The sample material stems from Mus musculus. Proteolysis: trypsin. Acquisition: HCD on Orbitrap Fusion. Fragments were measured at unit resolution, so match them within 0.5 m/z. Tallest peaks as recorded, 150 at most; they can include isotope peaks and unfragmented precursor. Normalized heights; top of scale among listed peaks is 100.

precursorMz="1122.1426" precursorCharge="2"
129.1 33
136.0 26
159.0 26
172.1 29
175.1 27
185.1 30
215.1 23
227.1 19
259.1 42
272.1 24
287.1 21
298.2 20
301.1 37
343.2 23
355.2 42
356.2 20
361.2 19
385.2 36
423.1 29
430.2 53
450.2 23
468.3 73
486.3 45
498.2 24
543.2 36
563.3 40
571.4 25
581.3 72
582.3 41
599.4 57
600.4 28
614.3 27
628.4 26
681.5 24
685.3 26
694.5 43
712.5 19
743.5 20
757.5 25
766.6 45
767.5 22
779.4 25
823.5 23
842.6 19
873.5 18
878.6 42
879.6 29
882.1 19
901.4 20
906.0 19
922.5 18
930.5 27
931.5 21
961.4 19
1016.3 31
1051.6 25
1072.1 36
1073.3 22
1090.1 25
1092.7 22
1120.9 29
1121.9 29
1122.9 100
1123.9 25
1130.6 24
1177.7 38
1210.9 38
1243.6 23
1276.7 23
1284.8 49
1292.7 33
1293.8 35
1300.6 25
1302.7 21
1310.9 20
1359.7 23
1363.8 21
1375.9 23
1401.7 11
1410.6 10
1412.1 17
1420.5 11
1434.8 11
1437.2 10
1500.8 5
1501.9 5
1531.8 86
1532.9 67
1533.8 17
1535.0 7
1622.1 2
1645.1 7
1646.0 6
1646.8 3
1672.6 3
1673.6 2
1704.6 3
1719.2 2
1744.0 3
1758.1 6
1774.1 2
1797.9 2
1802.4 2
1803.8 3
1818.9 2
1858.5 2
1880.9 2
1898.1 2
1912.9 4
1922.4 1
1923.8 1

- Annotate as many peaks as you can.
  175.1 y1; 215.1 b2; 272.1 y2; 343.2 y3; 355.2 b4-H2O; 468.3 b5-H2O; 486.3 b5; 571.4 a6; 581.3 b6-H2O; 599.4 b6; 600.4 b6 iso1; 694.5 b7-H2O; 712.5 b7; 757.5 y15-H2O++; 766.6 y15++; 779.4 y7; 878.6 y8; 879.6 y8 iso1; 1072.1 y21++; 1292.7 y12; 1363.8 y13; 1434.8 y14; 1531.8 y15; 1532.9 y15 iso1; 1645.1 y16; 1646.0 y16 iso1; 1758.1 y17; 1774.1 a18

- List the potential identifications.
  - TLSALLLPAAGLEDVSLHVAPR | high, 99%

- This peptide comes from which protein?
  IQ motif containing GTPase activating protein 3 (Iqgap3, F8VQ29), residues 544 to 565.